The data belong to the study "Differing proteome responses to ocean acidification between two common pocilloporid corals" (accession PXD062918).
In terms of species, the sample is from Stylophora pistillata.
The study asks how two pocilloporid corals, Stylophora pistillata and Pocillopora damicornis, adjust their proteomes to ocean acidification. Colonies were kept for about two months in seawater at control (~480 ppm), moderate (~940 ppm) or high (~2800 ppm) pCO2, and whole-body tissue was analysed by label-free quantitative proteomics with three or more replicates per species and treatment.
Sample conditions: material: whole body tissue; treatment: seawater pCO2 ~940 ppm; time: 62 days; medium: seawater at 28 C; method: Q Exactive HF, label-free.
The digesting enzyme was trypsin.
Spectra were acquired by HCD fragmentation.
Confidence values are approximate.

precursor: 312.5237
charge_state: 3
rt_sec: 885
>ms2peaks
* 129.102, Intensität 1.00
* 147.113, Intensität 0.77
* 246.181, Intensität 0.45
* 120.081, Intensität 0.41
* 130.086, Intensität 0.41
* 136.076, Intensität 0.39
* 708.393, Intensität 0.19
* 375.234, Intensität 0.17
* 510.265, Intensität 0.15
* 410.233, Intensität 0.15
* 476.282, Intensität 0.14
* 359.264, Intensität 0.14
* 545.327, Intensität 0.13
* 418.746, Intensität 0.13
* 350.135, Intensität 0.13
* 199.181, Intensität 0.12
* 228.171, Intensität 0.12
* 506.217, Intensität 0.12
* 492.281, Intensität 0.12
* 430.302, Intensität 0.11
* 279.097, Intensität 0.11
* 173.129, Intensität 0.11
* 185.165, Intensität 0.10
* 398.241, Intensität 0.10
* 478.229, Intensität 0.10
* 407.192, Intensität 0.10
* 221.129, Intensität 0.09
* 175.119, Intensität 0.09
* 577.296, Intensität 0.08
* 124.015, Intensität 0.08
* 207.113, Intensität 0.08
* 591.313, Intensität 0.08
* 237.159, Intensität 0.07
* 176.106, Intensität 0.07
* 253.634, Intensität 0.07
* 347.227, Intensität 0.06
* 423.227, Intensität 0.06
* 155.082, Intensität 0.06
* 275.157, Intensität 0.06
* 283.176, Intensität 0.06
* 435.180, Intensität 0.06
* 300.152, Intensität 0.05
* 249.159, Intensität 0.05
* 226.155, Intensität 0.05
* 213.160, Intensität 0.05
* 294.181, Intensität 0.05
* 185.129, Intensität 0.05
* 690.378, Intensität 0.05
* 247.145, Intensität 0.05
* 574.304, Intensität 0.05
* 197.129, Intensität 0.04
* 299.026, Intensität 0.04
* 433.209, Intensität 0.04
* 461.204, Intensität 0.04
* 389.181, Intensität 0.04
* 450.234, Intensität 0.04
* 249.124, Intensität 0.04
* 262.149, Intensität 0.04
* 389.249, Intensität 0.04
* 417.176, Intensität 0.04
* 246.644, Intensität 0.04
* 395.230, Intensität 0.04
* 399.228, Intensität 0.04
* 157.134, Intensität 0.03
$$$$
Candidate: VKYDALVK 0.99
Elemental formula: C44H74N10O12
Theoretical neutral mass: 934.5488 Da
Error: +0.5 ppm
Bond coverage: 7 of 7
Observed mass: 934.549 Da
Peaks accounted for: 129.10 -> y1-H2O, 147.11 -> y1, 246.18 -> y2, 130.09 -> y1-NH3, 136.08 -> Imm-Y, 708.39 -> y6, 410.23 -> y7-NH3^2, 359.26 -> y3, 545.33 -> y5, 418.75 -> y7^2, 350.14 -> YDA internal, 228.17 -> b2, 430.30 -> y4, 279.10 -> YD internal, 185.17 -> LV-CO internal, 478.23 -> KYDA internal, 407.19 -> KYD internal, 577.30 -> b5, 253.63 -> b4^2, 213.16 -> LV internal, 185.13 -> AL internal, 690.38 -> b6, 395.23 -> b7^2, 157.13 -> AL-CO internal